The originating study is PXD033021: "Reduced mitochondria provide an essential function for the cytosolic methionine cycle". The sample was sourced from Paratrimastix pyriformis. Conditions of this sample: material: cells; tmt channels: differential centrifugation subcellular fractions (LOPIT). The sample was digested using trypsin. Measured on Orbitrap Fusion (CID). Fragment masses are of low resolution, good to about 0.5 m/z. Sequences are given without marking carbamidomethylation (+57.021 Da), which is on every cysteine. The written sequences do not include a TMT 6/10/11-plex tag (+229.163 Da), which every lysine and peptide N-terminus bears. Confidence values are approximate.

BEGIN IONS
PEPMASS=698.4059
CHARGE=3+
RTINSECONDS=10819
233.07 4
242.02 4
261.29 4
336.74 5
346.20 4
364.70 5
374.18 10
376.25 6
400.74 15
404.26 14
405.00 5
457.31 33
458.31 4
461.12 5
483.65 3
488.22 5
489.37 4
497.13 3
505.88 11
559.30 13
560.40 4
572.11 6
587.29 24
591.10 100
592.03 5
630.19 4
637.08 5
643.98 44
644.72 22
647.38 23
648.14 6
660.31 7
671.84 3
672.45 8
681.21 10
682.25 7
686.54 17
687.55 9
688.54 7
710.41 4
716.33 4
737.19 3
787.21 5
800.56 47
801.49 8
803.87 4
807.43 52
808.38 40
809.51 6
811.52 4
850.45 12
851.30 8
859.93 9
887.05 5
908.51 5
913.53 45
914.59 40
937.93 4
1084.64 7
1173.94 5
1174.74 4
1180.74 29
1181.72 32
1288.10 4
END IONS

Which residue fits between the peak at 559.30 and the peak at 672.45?
The gap comes to 113.15. The residue that fits is leucine or isoleucine (L/I), residue mass 113.08.

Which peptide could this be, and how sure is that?
  DTILQLPYIPGFLAFR: almost certain, 99%

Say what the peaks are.
376.25 is y3-NH3, 400.74 is b5(2+), 404.26 is y7(2+), 457.31 is b6(2+), 488.22 is y4-H2O, 505.88 is b7(2+), 559.30 is b3, 560.40 is b3 M+1, 587.29 is b8(2+), 591.10 is y10(2+), 643.98 is b9(2+), 647.38 is y11(2+), 672.45 is b4, 710.41 is y6, 800.56 is b5, 801.49 is b5 M+1, 807.43 is y7, 913.53 is b6, 1180.74 is y10

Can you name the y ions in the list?
y6, y7, y10 and y11.

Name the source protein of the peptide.
Endonuclease V (PAPYR_5276, A0ABQ8UHR3), residues 10 to 25.